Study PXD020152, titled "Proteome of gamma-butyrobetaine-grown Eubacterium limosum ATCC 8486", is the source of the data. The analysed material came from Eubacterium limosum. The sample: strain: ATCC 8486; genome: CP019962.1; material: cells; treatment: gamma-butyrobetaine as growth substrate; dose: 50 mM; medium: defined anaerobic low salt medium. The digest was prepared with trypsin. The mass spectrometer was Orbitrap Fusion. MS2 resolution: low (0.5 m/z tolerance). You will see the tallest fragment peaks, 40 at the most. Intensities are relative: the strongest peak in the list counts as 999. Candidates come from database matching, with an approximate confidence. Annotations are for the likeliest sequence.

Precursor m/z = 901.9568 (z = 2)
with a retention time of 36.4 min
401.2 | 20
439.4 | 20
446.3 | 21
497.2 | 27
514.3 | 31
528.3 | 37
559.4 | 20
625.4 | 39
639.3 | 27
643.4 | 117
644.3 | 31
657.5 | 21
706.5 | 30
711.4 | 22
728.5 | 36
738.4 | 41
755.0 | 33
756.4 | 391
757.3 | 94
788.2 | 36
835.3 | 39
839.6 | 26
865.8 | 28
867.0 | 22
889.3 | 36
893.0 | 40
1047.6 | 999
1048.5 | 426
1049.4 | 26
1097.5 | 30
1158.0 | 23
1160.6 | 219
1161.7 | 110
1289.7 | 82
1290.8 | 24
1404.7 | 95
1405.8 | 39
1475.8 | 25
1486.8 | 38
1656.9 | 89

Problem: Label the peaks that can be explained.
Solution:
ion	m/z
y4	446.3
y5 +I	559.4
y6 +F	706.5
y9 +PDE	1047.6
y10 +L	1160.6
y11 +E	1289.7
y12 +D	1404.7
y13 +A	1475.8
y14^2+ +V	788.2
b5	514.3
b6 +E	643.4
b7 +L	756.4
b10 +PDE	1097.5
b13 +FIE	1486.8
b15 +GI	1656.9
b5-NH3	497.2
b6-H2O	625.4
a7	728.5
parent-H2O^2+	893.0
b6 isotope	644.3
b7 isotope	757.3
y9 isotope	1048.5
y10 isotope	1161.7
y11 isotope	1290.8
y12 isotope	1405.8

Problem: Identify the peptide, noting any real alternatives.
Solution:
* LDVADELPDEFIEGIK: almost certain